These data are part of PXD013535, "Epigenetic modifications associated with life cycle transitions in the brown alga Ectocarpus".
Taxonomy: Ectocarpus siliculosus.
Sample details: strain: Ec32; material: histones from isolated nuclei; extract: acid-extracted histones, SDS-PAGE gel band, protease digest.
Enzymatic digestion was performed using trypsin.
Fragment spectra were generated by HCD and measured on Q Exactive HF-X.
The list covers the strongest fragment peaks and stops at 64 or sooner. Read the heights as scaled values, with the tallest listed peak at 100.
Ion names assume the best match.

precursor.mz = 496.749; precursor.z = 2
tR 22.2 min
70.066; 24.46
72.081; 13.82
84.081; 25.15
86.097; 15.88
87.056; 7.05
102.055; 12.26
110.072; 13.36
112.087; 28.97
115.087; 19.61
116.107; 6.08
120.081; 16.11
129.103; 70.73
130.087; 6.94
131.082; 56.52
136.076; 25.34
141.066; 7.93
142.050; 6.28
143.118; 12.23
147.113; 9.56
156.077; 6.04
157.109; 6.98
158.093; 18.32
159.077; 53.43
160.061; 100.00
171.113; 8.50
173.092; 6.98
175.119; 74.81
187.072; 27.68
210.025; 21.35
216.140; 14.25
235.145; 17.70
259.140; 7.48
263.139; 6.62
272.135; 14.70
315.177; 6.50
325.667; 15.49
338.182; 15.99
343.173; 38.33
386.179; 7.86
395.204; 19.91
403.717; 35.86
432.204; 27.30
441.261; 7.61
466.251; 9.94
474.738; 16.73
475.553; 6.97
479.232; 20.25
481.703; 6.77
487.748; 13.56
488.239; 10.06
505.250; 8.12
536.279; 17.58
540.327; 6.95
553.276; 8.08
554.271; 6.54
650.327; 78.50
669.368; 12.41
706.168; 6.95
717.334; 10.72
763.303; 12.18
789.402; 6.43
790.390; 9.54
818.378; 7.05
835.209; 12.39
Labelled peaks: y1 at 175.119 | y5 at 553.276 | y6 at 650.327 | y6++ at 325.667 | y7++ at 403.717 | b2 at 187.072 | b3 at 343.173 | b6 at 554.271 | b7 at 717.334 | b8 at 818.378 | y1-H2O at 157.109 | y1-NH3 at 158.093 | y2-NH3 at 259.140 | y7-NH3 at 789.402 | y7-NH3++ at 395.204 | a2 at 159.077 | a3 at 315.177 | a8 at 790.390 | prec-H2O++ at 487.748 | prec-NH3++ at 488.239 | P immonium at 70.066 | E immonium at 102.055 | R-NH3 immonium at 112.087 | Y immonium at 136.076
Match: GERPGGYTR
Chance of being right: 0.99
PTMs: none | Elemental formula: C41H65N15O14 | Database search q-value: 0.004 | Species: Ectocarpus siliculosus | Observed mass: 991.483 Da | Cleavage: one end was not made by the enzyme | Order not shown by the fragments: G1-E2